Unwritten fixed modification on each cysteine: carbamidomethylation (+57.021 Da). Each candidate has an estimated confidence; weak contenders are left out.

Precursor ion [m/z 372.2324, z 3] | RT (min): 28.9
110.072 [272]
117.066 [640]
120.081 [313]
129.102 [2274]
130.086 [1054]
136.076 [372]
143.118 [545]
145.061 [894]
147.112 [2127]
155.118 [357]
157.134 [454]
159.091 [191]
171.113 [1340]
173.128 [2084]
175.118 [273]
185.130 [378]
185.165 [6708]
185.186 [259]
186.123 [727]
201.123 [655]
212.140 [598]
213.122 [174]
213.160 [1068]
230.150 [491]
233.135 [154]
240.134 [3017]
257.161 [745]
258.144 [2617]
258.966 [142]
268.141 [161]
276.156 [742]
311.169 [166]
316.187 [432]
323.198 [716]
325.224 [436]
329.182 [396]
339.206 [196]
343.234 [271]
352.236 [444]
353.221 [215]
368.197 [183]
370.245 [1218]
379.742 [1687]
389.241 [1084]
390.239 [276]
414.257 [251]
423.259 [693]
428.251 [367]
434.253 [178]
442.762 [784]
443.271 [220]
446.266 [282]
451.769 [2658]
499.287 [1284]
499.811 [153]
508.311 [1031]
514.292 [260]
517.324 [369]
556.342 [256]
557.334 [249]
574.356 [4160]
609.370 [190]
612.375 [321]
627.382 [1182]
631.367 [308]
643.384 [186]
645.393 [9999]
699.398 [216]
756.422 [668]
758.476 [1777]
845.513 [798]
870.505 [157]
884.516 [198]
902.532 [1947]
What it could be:
1. VLGSIAGKLEK - 0.99
Calculated mass: 1113.6758 Da
Mass error: -0.3 ppm
Matched intensity: 80%
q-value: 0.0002
Residues the ladder does not order: G7-K8
Explained peaks: 117.07 -> internal-GS-CO, 129.10 -> y1-H2O, 130.09 -> y1-NH3, 143.12 -> internal-LG-CO, 145.06 -> internal-GS, 147.11 -> y1, 157.13 -> internal-IA-CO, 171.11 -> internal-LG, 173.13 -> internal-SI-CO, 185.13 -> internal-IA, 185.17 -> a2, 186.12 -> internal-GK, 201.12 -> internal-SI, 213.16 -> b2, 257.16 -> internal-AGK, 258.14 -> y2-H2O, 276.16 -> y2, 323.20 -> y6++, 329.18 -> internal-GSIA, 339.21 -> b4-H2O, 370.25 -> internal-IAGK, 379.74 -> y7++, 389.24 -> y3, 414.26 -> y8-H2O++, 423.26 -> y8++, 428.25 -> internal-GKLE, 442.76 -> y9-H2O++, 451.77 -> y9++, 508.31 -> y10++, 556.34 -> y5-H2O, 557.33 -> y5-NH3, 574.36 -> y5, 627.38 -> y6-H2O, 645.39 -> y6, 758.48 -> y7, 845.51 -> y8, 884.52 -> y9-H2O, 902.53 -> y9

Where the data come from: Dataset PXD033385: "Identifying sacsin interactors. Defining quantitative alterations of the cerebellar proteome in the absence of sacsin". Species listed for the study: Homo sapiens and Mus musculus. Recorded for this sample: strain: C57BL/6; material: cerebellum; genotype: Sacs knockout; extract: whole tissue lysate (8 M urea); method: Orbitrap Exploris 480. Protease used: trypsin. Precursor fragmentation: HCD.